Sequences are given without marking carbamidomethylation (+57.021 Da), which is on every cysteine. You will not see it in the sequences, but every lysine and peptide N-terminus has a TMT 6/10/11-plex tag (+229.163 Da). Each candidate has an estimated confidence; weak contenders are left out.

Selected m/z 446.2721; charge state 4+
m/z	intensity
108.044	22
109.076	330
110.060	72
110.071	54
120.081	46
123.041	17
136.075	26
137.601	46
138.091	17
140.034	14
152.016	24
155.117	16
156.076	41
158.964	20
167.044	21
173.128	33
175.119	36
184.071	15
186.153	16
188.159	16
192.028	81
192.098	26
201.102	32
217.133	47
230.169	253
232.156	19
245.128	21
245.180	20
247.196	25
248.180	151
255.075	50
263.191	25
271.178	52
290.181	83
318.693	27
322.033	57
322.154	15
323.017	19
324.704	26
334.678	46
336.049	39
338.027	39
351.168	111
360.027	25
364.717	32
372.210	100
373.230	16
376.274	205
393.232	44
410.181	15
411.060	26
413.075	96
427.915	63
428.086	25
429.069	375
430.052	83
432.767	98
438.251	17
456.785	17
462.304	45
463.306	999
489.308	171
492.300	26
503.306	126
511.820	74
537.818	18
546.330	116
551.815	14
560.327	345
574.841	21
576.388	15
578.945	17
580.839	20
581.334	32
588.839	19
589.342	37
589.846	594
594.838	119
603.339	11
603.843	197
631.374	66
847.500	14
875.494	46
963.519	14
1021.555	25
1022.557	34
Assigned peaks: imm. F (120.081), imm. Y (136.075), cleaved tag (230.169), y2^2 (232.156), b3^2 (324.704), b4-NH3^2 (364.717), b4^2 (373.230), y1 (376.274), b1 (393.232), b5-NH3^2 (438.251), y2 (463.306), b2 (492.300), b6^2 (503.306), b7-NH3^2 (551.815), b7^2 (560.327), y3 (576.388), b8-H2O^2 (594.838), b8^2 (603.843), b3-NH3 (631.374), b5-NH3 (875.494)
Rank 1: YVRPFLNSISK
Match probability: 0.99
Modified residues: only the fixed ones; Chemical formula: C78[13C]8H138N18[15N]2O20; Monoisotopic mass: 1781.0605 Da; Intensity explained: 40%; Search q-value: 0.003; Neutral mass: 1781.059 Da

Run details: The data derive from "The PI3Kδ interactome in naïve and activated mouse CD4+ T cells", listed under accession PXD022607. Sample organism: Mus musculus. Sample details: material: CD4+ T cell blasts; extract: streptavidin affinity purification; mixed: p110δ-AviTag vs control pull-down, unstimulated vs TCR-stimulated. Enzymatic digestion was performed using trypsin. Recorded with HCD fragmentation (instrument: Q Exactive Plus).